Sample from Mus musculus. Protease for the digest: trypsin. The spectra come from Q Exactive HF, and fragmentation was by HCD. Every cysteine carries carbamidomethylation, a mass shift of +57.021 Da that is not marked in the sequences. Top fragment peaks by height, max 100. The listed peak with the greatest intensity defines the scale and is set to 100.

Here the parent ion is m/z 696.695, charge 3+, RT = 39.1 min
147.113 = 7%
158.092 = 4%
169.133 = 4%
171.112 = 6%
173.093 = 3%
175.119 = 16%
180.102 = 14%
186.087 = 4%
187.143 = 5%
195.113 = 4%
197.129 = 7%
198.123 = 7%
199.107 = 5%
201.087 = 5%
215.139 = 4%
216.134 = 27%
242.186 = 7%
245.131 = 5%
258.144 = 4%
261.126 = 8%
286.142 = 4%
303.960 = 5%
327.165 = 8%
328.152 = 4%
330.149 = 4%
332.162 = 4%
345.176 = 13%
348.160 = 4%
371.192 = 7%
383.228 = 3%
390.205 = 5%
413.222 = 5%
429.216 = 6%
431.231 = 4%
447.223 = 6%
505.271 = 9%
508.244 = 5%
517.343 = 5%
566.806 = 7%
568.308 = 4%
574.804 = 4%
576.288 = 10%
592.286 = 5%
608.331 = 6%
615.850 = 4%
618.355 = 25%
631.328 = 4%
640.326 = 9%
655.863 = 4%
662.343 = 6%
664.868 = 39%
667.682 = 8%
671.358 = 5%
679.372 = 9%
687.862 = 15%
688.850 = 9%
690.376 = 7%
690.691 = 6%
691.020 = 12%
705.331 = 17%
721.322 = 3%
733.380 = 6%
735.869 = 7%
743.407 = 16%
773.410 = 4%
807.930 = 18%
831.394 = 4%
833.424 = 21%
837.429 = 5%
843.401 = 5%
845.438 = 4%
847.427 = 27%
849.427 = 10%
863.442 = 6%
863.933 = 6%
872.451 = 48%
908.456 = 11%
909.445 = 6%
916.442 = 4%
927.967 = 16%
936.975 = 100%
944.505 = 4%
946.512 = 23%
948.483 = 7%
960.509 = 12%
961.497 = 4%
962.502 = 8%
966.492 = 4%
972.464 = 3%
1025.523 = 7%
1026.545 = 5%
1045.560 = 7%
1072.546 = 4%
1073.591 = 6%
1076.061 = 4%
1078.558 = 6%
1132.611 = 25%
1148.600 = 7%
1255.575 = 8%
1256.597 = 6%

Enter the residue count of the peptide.
Residues: 17.

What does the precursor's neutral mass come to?
The m/z less the proton mass (1.00728), all multiplied by 3, is 2087.063 Da.

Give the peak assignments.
{"175.12": "y1 +R", "505.27": "y4 +TTQ", "618.36": "y5 +L", "733.38": "y6 +D", "847.43": "y7 +N", "960.51": "y8 +I", "1073.59": "y9 +L", "679.37": "y11^2 +QR", "743.41": "y12^2 +Q", "807.93": "y13^2 +E", "872.45": "y14^2 +E", "936.98": "y15^2 +E", "667.68": "y16^3 +K", "216.13": "b2 +SK", "345.18": "b3 +E", "173.09": "b3^2", "508.24": "b8^2", "735.87": "b12^2", "158.09": "y1-NH3", "863.44": "y14-H2O^2", "863.93": "y14-NH3^2", "927.97": "y15-H2O^2", "198.12": "b2-H2O", "199.11": "b2-NH3", "327.17": "b3-H2O", "328.15": "b3-NH3", "948.48": "b16-H2O^2", "690.69": "precursor-H2O^3", "691.02": "precursor-NH3^3", "187.14": "int LT-CO", "197.13": "int LT-H2O", "215.14": "int LT", "258.14": "int KE", "413.22": "int QQR"}

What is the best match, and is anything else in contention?
SKEEEQQRLINDLTTQR (secure, 99%)
Likely also present: IM(ox)SVIKEWGTGR, 2+, precursor 696.87. Ions: b2 261.13, b3 348.16, b4 447.22, y5 576.29, y6 705.33, y7 833.42, y8 946.51, y10 1132.61